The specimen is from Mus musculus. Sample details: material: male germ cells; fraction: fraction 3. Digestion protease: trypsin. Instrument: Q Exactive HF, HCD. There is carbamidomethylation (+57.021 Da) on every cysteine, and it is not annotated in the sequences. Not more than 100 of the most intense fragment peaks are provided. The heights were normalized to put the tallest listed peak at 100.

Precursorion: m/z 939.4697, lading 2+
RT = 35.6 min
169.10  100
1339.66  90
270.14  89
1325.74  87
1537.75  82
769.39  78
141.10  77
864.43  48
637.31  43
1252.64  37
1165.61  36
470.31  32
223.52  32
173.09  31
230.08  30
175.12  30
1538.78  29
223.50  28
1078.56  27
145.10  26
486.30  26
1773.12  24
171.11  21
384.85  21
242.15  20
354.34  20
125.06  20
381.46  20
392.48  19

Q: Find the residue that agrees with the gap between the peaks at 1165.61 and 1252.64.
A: The match is serine (S): gap 87.03, residue mass 87.03.

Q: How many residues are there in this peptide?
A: It has 19 residues.

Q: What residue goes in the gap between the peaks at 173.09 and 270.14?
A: The two peaks differ by 97.05; this matches proline (P), residue mass 97.05.

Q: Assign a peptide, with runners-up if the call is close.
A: TAPAPTSSSTININTSTSK, probability 99%

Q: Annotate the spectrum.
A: internal AP-CO at 141.10, a(2) at 145.10, internal AP at 169.10, b(2) at 173.09, a(3) at 242.15, b(3) at 270.14, y(6) at 637.31, y(15)++ at 769.39, y(8) at 864.43, y(10) at 1078.56, y(11) at 1165.61, y(12) at 1252.64, y(13) at 1339.66, y(15) at 1537.75

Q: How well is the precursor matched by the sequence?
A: Expected m/z 939.4762; deviation -6.9 ppm.

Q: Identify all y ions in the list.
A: y6, y8, y10, y11, y12, y13 and y15.

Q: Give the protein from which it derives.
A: CDK2-associated and cullin domain-containing protein 1 (Cacul1, Q8R0X2), residues 111 to 129.